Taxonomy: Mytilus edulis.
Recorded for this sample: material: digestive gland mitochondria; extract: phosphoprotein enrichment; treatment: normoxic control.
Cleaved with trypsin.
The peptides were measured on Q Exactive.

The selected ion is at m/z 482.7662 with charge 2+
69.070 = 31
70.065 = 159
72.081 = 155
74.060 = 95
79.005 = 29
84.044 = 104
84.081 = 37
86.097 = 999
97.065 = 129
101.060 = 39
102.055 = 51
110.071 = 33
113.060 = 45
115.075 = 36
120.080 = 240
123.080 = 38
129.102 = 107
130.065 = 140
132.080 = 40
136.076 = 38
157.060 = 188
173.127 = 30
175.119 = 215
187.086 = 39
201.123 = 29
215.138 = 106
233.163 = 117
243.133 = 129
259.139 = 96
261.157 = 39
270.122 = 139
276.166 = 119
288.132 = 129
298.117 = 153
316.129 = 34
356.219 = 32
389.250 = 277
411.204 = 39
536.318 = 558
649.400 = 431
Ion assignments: 175.12 (y(1) +R), 276.17 (y(2) +T), 389.25 (y(3) +L), 536.32 (y(4) +F), 649.40 (y(5) +L), 316.13 (b(2) +EW), 259.14 (y(2)-NH3), 298.12 (b(2)-H2O), 411.20 (b(3)-H2O), 102.06 (a(1)), 288.13 (a(2)), 215.14 (internal LT), 233.16 (internal LF-CO), 261.16 (internal LF), 74.06 (imm T), 84.04 (imm E-H2O), 86.10 (imm L/I), 120.08 (imm F)
Proposed peptide: EWLFLTR (99%)
Modifications: none; Monoisotopic mass: 963.5178 Da; Precursor error: +0.0 ppm; Share of listed intensity explained: 70%; Bond coverage: 5 of 6; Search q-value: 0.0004; Source protein: Uncharacterized protein (MEDL_66668, A0A8S3VEZ7); Location: 74-80; Species: Mytilus edulis; Stretches of unproven order: E1-W2